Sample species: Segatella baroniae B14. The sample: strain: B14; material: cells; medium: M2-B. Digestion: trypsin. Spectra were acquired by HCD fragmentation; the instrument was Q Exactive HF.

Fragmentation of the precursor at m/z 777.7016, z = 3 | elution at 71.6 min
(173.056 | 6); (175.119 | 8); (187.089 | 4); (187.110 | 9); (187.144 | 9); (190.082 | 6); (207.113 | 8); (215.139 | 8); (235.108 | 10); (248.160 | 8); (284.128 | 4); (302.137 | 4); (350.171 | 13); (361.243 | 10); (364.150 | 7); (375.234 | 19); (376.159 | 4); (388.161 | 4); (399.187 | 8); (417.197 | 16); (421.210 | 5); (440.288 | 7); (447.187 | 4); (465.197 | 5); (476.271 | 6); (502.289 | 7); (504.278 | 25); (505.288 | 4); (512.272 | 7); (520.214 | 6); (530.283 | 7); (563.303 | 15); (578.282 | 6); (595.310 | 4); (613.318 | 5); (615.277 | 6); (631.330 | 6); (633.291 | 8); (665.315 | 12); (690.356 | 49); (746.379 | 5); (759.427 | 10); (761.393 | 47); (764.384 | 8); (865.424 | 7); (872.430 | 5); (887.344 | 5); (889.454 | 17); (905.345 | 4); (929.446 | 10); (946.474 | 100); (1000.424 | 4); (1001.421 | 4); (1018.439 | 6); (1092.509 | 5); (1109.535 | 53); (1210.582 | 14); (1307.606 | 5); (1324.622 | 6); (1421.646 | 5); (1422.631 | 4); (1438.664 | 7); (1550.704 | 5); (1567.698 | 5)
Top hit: SVYAETLENNTYGQAWESLR (almost certain, 99%)
PTMs: none
Precursor error: +0.6 ppm
Explained intensity: 68%
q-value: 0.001
Taxon: Segatella baroniae
Cleavage: one end was not made by the enzyme
Order not fixed by the main ion series: S1-V2, E5-L7, S18-L19
Fragment annotation:
175.119 → y_1+
187.110 → b_2+
187.144 → int. TL-CO
207.113 → int. YA-CO
215.139 → int. TL
235.108 → int. YA
302.137 → int. AET
350.171 → b_3+
364.150 → int. YAE
375.234 → y_3+
421.210 → b_4+
465.197 → int. YAET
504.278 → y_4+
633.291 → b_6-H2O+
690.356 → y_5+
746.379 → b_7-H2O+
761.393 → y_6+
764.384 → b_7+
872.430 → y_7-NH3+
889.454 → y_7+
929.446 → y_8-NH3+
946.474 → y_8+
1092.509 → y_9-NH3+
1109.535 → y_9+
1210.582 → y_10+
1307.606 → y_11-NH3+
1324.622 → y_11+
1421.646 → y_12-NH3+
1438.664 → y_12+
1567.698 → y_13+